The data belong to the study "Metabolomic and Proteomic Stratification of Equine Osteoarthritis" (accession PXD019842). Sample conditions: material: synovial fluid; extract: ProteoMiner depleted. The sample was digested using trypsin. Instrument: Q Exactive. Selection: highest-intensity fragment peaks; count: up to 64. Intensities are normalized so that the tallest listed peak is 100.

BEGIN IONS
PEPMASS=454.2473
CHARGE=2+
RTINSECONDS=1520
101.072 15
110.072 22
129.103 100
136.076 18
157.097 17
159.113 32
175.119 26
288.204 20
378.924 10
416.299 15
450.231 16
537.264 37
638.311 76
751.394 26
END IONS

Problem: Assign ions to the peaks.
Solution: 175.119 = y1 +R; 450.231 = y4 +SST; 537.264 = y5 +S; 638.311 = y6 +T; 751.394 = y7 +I; 157.097 = b2 +GV; 129.103 = a2

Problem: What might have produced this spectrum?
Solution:
* GVITSSSTR (very strong)

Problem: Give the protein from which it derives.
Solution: Nidogen-1 (NID1, F6XH19), residues 598 to 606.